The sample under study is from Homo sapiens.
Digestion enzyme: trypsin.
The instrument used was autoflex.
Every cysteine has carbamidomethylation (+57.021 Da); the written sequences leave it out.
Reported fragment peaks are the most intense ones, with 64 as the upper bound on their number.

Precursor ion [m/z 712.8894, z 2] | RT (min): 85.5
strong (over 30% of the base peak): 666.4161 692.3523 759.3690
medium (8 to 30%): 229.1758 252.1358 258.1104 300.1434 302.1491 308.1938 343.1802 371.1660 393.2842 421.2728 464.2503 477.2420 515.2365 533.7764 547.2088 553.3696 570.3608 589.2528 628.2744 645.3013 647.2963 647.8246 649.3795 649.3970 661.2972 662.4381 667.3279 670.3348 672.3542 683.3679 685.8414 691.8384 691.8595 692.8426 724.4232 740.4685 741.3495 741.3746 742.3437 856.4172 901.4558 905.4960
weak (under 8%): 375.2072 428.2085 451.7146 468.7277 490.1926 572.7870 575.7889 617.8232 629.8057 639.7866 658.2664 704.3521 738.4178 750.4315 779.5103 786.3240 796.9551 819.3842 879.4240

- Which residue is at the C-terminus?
  That is asparagine (N).

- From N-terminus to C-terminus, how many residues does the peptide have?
  A total of 13 residues.

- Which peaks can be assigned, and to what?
  258.11,b2
308.19,internal IPP
428.21,b4
515.24,b5
628.27,b6-H2O
649.40,y6-NH3
666.42,y6
741.35,b7-H2O
742.34,b7-NH3
759.37,b7
779.51,y7
856.42,b8

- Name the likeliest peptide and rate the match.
  QEAVSMIPPLLLN
Chance of being right: 0.99